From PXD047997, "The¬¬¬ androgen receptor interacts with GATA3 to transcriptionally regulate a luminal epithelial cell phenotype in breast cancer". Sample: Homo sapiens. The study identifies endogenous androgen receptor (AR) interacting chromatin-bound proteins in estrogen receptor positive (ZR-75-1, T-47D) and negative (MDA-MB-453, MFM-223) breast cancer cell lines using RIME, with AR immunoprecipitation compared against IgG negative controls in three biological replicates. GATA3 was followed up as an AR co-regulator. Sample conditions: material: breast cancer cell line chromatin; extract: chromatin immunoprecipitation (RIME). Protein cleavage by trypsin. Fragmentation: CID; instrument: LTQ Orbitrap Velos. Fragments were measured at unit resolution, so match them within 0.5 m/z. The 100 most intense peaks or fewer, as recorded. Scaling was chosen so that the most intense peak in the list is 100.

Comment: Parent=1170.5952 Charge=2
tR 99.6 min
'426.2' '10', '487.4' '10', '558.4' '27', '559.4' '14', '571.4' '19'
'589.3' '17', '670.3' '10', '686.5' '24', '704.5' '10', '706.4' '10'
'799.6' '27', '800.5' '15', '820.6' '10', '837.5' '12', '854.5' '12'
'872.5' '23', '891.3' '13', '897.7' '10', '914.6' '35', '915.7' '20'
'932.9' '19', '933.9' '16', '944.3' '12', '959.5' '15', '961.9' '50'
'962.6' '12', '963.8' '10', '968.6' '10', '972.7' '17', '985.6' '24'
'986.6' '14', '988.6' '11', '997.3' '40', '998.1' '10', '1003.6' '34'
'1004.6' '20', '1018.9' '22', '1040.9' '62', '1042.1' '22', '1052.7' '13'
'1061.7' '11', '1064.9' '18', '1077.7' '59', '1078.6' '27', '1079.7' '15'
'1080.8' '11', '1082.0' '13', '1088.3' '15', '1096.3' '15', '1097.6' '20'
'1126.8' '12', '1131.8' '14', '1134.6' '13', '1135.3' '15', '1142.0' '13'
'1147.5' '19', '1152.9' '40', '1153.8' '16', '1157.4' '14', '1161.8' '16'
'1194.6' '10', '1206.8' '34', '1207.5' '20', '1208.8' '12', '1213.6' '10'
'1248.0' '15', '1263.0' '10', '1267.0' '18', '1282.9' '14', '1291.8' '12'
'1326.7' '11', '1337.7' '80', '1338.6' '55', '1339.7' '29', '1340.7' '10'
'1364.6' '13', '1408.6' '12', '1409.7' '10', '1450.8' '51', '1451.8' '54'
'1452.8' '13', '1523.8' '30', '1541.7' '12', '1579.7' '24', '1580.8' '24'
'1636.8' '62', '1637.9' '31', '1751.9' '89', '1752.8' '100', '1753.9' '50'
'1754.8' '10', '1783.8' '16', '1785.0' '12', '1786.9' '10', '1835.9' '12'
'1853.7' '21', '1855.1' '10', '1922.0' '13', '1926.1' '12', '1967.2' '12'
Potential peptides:
  LFSAGLN[Deamidated]GEIMEYDLQALNIK (prob. 0.99)
Modified residues: deamidation on N7
Theoretical neutral mass: 2339.1719 Da
Error: +1.7 ppm
Intensity explained: 58%
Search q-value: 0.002
Protein's organism: Homo sapiens
Observed mass: 2339.176 Da
Order taken from the database: L1-F2, G5-L6, L18-K21
Annotation:
* 487.4 = y(4)
* 558.4 = y(5)
* 571.4 = b(6)-H2O
* 589.3 = b(6)
* 686.5 = y(6)
* 704.5 = b(7)
* 799.6 = y(7)
* 800.5 = y(7) M+1
* 872.5 = b(9)-H2O
* 914.6 = y(8)
* 915.7 = y(8) M+1
* 961.9 = y(17)++
* 985.6 = b(10)-H2O
* 986.6 = b(10)-H2O M+1
* 997.3 = y(18)++
* 1003.6 = b(10)
* 1004.6 = b(10) M+1
* 1040.9 = y(19)++
* 1077.7 = y(9)
* 1078.6 = y(9) M+1
* 1134.6 = b(11)
* 1161.8 = precursor-H2O++
* 1206.8 = y(10)
* 1337.7 = y(11)
* 1338.6 = y(11) M+1
* 1408.6 = b(13)-H2O
* 1450.8 = y(12)
* 1451.8 = y(12) M+1
* 1523.8 = b(14)-H2O
* 1541.7 = b(14)
* 1579.7 = y(13)
* 1580.8 = y(13) M+1
* 1636.8 = y(14)
* 1637.9 = y(14) M+1
* 1751.9 = y(15)
* 1752.8 = y(15) M+1
* 1835.9 = b(17)-H2O
* 1922.0 = y(17)